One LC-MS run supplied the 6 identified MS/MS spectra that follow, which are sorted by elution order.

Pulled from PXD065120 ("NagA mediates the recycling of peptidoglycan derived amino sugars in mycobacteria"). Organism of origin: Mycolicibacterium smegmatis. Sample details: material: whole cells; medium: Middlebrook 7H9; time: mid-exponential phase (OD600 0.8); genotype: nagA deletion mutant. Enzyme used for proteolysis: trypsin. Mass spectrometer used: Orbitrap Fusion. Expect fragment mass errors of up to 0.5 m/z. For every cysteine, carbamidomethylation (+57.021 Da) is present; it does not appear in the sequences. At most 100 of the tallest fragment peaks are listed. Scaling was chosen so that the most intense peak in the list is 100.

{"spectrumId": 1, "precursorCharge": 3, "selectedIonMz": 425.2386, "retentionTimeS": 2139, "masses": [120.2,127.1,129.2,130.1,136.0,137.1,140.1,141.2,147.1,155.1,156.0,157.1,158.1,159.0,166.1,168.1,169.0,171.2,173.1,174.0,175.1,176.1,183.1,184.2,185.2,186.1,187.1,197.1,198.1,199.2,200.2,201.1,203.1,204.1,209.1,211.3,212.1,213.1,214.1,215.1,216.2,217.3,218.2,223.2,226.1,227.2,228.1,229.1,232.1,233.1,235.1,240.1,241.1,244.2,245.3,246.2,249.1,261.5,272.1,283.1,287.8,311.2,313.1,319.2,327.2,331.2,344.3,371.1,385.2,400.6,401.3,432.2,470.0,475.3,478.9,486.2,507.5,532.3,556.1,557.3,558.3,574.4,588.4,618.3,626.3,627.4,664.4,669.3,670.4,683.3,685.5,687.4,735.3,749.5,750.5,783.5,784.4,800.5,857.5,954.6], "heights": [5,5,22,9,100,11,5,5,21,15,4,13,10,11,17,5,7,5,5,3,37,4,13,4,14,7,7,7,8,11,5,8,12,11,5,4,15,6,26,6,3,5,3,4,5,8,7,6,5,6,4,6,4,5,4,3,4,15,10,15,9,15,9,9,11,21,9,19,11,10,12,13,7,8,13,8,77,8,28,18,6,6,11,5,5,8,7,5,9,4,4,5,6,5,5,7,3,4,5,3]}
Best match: YPGGVLIAGDRR
Reliability: 99%
PTMs: none
Precursor error: +0.1 ppm
From protein: Proteasome subunit beta (prcB, A0QZ47)
Species: Mycolicibacterium smegmatis
Observed mass: 1272.694 Da
Matched peaks:
| m/z | ion |
|---|---|
| 136.0 | imm. Y |
| 507.5 | y10^2 |
| 175.1 | y1 |
| 556.1 | y11^2 |
| 331.2 | y2 |
| 371.1 | y11^3 |
| 557.3 | y5-NH3 |
| 166.1 | y2^2 |
| 478.9 | y9^2 |
| 157.1 | y1-H2O |
| 287.8 | y5^2 |
| 313.1 | y2-H2O |
| 344.3 | y6^2 |
| 574.4 | y5 |
| 233.1 | a2 |
| 558.3 | y5-NH3 M+1 |
| 687.4 | y6 |
| 800.5 | y7 |

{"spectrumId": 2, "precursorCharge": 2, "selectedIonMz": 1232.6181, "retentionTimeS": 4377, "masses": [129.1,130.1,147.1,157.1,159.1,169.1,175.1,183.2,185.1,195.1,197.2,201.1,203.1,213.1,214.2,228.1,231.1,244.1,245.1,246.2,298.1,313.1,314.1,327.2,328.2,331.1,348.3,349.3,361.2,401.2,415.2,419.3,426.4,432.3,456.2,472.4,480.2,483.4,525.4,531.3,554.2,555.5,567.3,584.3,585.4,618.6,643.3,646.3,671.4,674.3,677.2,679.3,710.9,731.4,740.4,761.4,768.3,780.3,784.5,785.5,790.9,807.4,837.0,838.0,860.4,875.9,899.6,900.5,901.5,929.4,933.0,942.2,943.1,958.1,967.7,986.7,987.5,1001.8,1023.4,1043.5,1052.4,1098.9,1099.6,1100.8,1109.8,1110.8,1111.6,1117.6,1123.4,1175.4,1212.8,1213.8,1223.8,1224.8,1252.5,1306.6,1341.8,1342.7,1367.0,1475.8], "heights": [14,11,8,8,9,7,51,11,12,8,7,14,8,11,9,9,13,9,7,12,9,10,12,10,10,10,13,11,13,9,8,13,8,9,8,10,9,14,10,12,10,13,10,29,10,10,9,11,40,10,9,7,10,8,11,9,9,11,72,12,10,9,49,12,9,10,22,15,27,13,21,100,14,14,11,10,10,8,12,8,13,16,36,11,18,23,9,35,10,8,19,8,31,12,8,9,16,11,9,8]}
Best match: TEMGYPLHGHELSLDISPLQAR
Reliability: 99%
PTMs: none
Precursor error: +0.0 ppm
From protein: Aminomethyltransferase (gcvT, I7GD70)
Species: Mycolicibacterium smegmatis
Observed mass: 2463.222 Da
Matched peaks:
| m/z | ion |
|---|---|
| 942.2 | y17^2 |
| 784.5 | y7 |
| 175.1 | y1 |
| 837.0 | y15^2 |
| 671.4 | y6 |
| 1099.6 | y10 |
| 1117.6 | y20^2 |
| 1223.8 | prec-H2O^2 |
| 584.3 | y5 |
| 901.5 | a8 |
| 899.6 | y8 |
| 1212.8 | y11 |
| 1341.8 | y12 |
| 900.5 | y8 M+1 |
| 419.3 | b4 |
| 231.1 | b2 |
| 929.4 | b8 |
| 246.2 | y2 |
| 785.5 | y7 M+1 |
| 1342.7 | y12 M+1 |
| 1100.8 | y10 M+1 |
| 213.1 | b2-H2O |
| 585.4 | y5 M+1 |
| 1123.4 | b10 |
| 554.2 | a5 |
| 401.2 | b4-H2O |
| 203.1 | a2 |
| 1213.8 | y11 M+1 |
| 1252.5 | b11 |
| 157.1 | y1-H2O |
| 679.3 | b6 |

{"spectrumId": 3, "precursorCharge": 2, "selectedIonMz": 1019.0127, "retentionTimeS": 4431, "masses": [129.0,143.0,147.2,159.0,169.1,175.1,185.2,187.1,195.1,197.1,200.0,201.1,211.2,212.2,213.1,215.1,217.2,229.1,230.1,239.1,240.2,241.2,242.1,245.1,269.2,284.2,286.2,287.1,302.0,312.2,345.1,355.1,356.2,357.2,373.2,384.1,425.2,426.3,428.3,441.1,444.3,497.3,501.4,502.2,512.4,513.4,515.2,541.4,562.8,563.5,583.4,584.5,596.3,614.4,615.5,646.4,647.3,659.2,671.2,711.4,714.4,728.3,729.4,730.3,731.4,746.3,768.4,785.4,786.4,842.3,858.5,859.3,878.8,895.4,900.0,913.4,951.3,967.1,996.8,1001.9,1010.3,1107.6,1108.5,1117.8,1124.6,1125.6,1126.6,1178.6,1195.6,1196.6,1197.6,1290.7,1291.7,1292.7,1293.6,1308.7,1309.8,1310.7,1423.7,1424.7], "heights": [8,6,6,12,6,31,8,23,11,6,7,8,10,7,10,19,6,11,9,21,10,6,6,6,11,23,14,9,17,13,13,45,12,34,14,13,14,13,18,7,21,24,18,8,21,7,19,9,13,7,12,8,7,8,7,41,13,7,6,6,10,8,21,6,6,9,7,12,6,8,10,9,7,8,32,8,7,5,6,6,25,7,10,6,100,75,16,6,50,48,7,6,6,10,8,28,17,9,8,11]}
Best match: DVSAAGLDIAPNQAMASLHR
Reliability: 99%
PTMs: none
Precursor error: -0.0 ppm
From protein: Acyl-acyl-carrier protein desaturase DesA1 (des, I7FL78)
Species: Mycolicibacterium smegmatis
Observed mass: 2036.011 Da
Matched peaks:
| m/z | ion |
|---|---|
| 1124.6 | y10 |
| 1125.6 | y10 M+1 |
| 1195.6 | y11 |
| 1196.6 | y11 M+1 |
| 355.1 | b4-H2O |
| 175.1 | y1 |
| 1308.7 | y12 |
| 1010.3 | prec-H2O^2 |
| 187.1 | a2 |
| 284.2 | b3-H2O |
| 729.4 | b8 |
| 444.3 | b5 |
| 512.4 | y4 |
| 215.1 | b2 |
| 501.4 | b6 |
| 302.0 | b3 |
| 1309.8 | y12 M+1 |
| 373.2 | b4 |
| 425.2 | y3 |
| 312.2 | y2 |
| 562.8 | y10^2 |
| 345.1 | a4 |
| 583.4 | y5 |
| 785.4 | y7 |
| 356.2 | b4-H2O M+1 |
| 714.4 | y6 |
| 842.3 | b9 |
| 913.4 | y8 or b10 |
| 1423.7 | y13 |
| 502.2 | b6 M+1 |
| 614.4 | b7 |
| 513.4 | y4 M+1 |
| 768.4 | y7-NH3 |
| 596.3 | b7-H2O |
| 1290.7 | y12-H2O |
| 1178.6 | y11-NH3 |
| 730.3 | b8 M+1 |
| 786.4 | y7 M+1 |
| 197.1 | b2-H2O |
| 711.4 | b8-H2O |

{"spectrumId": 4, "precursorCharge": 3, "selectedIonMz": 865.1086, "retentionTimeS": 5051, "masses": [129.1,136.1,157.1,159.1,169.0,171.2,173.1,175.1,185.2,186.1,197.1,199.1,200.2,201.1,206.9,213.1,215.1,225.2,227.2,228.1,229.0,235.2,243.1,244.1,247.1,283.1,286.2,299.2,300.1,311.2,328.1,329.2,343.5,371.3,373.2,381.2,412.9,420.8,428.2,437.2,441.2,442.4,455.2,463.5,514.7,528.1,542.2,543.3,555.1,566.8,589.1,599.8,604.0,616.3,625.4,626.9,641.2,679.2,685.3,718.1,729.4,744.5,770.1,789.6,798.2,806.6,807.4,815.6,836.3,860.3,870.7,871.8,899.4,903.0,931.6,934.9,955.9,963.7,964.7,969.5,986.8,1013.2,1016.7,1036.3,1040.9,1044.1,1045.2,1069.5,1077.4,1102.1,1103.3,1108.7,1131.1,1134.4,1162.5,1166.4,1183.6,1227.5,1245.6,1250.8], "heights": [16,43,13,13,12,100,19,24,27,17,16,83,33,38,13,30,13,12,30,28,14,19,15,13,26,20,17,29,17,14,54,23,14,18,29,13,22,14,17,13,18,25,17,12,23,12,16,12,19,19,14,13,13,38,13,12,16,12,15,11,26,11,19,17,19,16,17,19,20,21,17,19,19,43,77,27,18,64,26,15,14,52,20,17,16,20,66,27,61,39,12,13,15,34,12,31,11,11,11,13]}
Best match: VVELGGIGPGPHAAM[+15.9949]M[+15.9949]LSDLGADVVR
Reliability: 90%
PTMs: oxidation on M15 and oxidation on M16
Precursor error: -0.0 ppm
From protein: Alpha-methylacyl-CoA racemase (far, I7G8P8)
Species: Mycolicibacterium smegmatis
Observed mass: 2592.304 Da
Matched peaks:
| m/z | ion |
|---|---|
| 171.2 | a2 |
| 199.1 | b2 |
| 931.6 | y9 |
| 963.7 | y19^2 |
| 1077.4 | y22^2 |
| 328.1 | b3 |
| 1102.1 | b23-H2O^2 |
| 616.3 | y6 |
| 373.2 | y3 |
| 934.9 | y18^2 |
| 729.4 | y7 |
| 175.1 | y1 |
| 441.2 | b4 |
| 157.1 | y1-H2O |

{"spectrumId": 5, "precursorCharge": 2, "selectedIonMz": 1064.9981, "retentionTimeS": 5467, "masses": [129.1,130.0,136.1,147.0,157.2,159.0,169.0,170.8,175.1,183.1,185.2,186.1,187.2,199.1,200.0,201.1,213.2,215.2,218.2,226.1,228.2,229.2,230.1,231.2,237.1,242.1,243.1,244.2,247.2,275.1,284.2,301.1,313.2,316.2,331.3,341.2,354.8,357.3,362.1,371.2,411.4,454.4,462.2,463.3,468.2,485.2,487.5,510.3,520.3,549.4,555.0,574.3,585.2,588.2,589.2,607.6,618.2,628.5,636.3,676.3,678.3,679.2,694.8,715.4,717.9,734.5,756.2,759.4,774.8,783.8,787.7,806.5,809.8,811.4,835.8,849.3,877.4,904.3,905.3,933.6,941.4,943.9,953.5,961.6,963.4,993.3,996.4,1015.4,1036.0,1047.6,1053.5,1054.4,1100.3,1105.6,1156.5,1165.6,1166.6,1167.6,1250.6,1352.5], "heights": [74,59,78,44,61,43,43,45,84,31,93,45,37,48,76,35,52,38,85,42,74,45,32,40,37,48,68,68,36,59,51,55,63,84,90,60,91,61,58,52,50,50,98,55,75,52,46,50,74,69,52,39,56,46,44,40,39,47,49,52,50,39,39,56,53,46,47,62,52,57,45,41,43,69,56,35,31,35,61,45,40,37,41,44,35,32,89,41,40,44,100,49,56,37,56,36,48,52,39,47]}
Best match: MDSGVETGSVIGGQFDSMLAK
Reliability: 99%
PTMs: none
Precursor error: -0.0 ppm
From protein: Biotin-dependent acyl-coenzyme A carboxylase alpha3 subunit (accA3, I7G6G9)
Species: Mycolicibacterium smegmatis
Observed mass: 2127.982 Da
Matched peaks:
| m/z | ion |
|---|---|
| 1053.5 | y10 |
| 462.2 | y4 |
| 331.3 | y3 |
| 996.4 | y9 |
| 218.2 | y2 |
| 811.4 | y7 |
| 549.4 | y5 |
| 1054.4 | y10 M+1 |
| 1166.6 | y11 |
| 1352.5 | y13 |
| 147.0 | y1 |
| 247.2 | b2 |
| 963.4 | b10 |

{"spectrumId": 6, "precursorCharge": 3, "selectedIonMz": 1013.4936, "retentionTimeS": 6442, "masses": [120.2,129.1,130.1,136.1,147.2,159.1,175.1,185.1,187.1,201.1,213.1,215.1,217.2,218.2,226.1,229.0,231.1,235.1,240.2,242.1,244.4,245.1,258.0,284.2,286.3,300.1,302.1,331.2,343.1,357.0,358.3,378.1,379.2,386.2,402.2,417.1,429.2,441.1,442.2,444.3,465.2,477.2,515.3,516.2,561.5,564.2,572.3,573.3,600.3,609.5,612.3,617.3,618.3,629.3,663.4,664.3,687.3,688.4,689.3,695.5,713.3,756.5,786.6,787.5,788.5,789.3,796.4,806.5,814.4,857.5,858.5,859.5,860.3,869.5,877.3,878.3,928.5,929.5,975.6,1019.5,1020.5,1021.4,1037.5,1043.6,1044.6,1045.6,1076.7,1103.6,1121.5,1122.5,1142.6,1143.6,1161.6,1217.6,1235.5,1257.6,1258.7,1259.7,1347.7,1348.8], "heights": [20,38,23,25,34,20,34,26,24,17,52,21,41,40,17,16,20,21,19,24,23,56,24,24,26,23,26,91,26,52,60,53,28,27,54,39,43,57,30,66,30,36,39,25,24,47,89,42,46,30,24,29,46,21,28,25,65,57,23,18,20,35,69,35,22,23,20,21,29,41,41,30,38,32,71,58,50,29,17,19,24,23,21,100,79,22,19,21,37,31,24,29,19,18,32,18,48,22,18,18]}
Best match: TSM[+15.9949]ELGGNAPFIVFDDADVDAAVDGAILAK
Reliability: 99%
PTMs: oxidation on M3
Precursor error: -0.0 ppm
From protein: Succinate semialdehyde dehydrogenase (MSMEI_5386, I7G7Z8)
Species: Mycolicibacterium smegmatis
Observed mass: 3037.459 Da
Matched peaks:
| m/z | ion |
|---|---|
| 1043.6 | y11 |
| 331.2 | y3 |
| 572.3 | y6 |
| 1044.6 | y11 M+1 |
| 877.3 | b9 |
| 786.6 | y8 |
| 444.3 | y4 |
| 687.3 | y7 |
| 928.5 | y10 |
| 429.2 | y9^2 |
| 573.3 | y6 M+1 |
| 857.5 | y9 |
| 515.3 | y5 |
| 129.1 | y1-H2O |
| 860.3 | b9-NH3 |
| 1121.5 | b11 |
| 787.5 | y8 M+1 |
| 147.2 | y1 |
| 1122.5 | b11 M+1 |
| 465.2 | b4 |
| 617.3 | b6-H2O |
| 929.5 | y10 M+1 |
| 1142.6 | y12 |
| 789.3 | b8-NH3 or b15-H2O^2 |
| 629.3 | y13^2 |
| 120.2 | imm. F |
| 1257.6 | y13 |
| 201.1 | y2-NH3 |